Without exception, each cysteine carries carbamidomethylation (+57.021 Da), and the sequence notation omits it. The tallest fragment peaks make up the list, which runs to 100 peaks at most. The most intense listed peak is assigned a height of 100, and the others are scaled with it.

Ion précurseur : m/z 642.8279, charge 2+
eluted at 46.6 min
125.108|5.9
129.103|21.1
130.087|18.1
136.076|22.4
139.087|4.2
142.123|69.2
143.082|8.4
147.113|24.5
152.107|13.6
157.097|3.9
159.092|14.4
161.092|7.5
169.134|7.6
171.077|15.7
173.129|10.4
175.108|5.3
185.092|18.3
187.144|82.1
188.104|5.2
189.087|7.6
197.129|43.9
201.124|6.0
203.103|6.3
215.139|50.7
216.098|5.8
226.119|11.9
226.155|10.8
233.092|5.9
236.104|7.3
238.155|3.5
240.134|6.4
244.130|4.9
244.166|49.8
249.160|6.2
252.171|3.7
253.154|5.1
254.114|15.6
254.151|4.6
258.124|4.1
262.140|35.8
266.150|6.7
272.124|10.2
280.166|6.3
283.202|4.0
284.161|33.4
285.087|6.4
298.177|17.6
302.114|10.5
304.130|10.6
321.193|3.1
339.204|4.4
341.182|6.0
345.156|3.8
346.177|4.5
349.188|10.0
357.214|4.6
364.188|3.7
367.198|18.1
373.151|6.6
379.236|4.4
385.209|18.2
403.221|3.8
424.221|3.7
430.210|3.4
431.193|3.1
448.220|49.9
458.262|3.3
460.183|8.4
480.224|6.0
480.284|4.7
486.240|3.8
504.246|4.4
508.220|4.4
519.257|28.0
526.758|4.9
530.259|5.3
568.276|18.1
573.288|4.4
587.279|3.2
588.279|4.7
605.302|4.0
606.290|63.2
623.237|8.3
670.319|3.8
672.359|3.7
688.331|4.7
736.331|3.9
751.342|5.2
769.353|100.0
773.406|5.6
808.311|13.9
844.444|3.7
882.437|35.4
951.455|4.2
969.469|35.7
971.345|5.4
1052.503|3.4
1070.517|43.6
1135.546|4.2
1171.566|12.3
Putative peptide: ITTSLYSAWDK (99%)
Theoretical neutral mass: 1283.6398 Da; Error: +1.2 ppm; Intensity explained: 64%; Organism: Homo sapiens; Observed mass: 1283.641 Da; Residues the ladder does not order: none
Identified fragments:
129.103,y1-H2O
130.087,y1-NH3
136.076,imm. Y
147.113,y1
159.092,imm. W
161.092,int. TS-CO
171.077,int. TS-H2O
173.129,int. SL-CO
175.108,int. TT-CO
185.092,int. TT-H2O
187.144,a2
189.087,int. TS
197.129,b2-H2O
201.124,int. SL
203.103,int. TT
215.139,b2
244.130,y2-H2O
258.124,int. AW
262.140,y2
298.177,b3-H2O
302.114,int. WD
345.156,int. SAW
346.177,int. SLY-H2O
364.188,int. SLY
373.151,int. AWD
385.209,b4-H2O
403.221,b4
430.210,y3-H2O
431.193,y3-NH3
448.220,y3
460.183,int. SAWD
508.220,int. YSAW
519.257,y4
526.758,y9-H2O²⁺
588.279,y5-H2O
606.290,y5
751.342,y6-H2O
769.353,y6
882.437,y7
951.455,y8-H2O
969.469,y8
1052.503,y9-H2O
1070.517,y9
1171.566,y10

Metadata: The origin of the sample is Homo sapiens. For these spectra the fragmentation method was HCD.